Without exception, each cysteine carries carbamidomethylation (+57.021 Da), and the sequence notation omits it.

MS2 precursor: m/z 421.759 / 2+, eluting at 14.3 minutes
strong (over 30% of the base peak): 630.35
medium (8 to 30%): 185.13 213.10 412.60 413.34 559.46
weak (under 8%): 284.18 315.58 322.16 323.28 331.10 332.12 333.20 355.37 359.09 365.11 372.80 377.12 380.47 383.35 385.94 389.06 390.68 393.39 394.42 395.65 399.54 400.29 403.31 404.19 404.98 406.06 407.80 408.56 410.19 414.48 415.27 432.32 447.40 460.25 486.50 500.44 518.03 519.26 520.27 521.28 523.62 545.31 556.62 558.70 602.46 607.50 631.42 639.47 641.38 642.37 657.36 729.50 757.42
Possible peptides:
1. IVAVQQGK: very strong, 99%
Modified residues: none
Chemical formula: C37H67N11O11
Calculated monoisotopic mass: 841.5022 Da
Intensity explained: 65%
Species: Staphylococcus aureus
Precursor neutral mass: 841.503 Da
Order taken from the database: Q5-K8
Peak identities:
ion	m/z
a2	185.13
b2	213.10
b3	284.18
b4	383.35
precursor-18^2+	412.60
y4	460.25
y5	559.46
y6	630.35
y6 iso1	631.42
y7	729.50

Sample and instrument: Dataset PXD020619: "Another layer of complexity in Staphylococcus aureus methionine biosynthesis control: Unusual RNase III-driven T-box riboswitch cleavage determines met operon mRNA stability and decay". In terms of species, the sample is from Staphylococcus aureus subsp. aureus str. Newman. Sample details: strain: Newman; material: cells; medium: chemically defined medium without methionine; treatment: methionine addition after methionine deprivation; dose: 10 mM methionine; time: 60 min after methionine addition; method: Orbitrap Elite, label-free. The digestion used trypsin. MS/MS fragmentation: CID. Fragments were measured at unit resolution, so match them within 0.5 m/z.